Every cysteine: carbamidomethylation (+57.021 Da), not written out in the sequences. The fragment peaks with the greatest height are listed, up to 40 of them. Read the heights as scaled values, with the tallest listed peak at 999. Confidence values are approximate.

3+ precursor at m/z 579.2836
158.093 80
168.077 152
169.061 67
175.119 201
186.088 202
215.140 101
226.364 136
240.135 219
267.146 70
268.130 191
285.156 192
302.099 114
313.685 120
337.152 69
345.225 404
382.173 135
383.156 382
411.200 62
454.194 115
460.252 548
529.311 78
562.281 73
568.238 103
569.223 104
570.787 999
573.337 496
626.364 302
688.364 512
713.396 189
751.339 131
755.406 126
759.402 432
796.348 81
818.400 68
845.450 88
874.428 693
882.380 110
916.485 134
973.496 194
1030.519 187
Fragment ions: y1 +R (175.119) | y5 (529.311) | y6 +P (626.364) | y6^2 (313.685) | y7 +E (755.406) | b4 (411.200) | b7 +PEN (751.339) | b8 +M (882.380) | y1-NH3 (158.093)
Best hit: SHSVPENMVEPPLSGR
ID confidence: 0.90
PTMs: none
Elemental formula: C73H118N22O25S
Precursor mass error: -4.0 ppm
Share of listed intensity explained: 14%
Backbone bonds with an ion: 7 of 15
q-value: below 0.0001
Organism: Homo sapiens
Measured neutral mass: 1734.829 Da
Order not fixed by the main ion series: S1-V4, P5-N7, P12-G15

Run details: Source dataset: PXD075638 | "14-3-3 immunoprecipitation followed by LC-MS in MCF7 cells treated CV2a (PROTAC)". Origin (species): Homo sapiens. The sample: strain: MCF7; material: cells; extract: pan-14-3-3 immunoprecipitation. Proteins were proteolysed with trypsin. Setup: Orbitrap Exploris 480, HCD.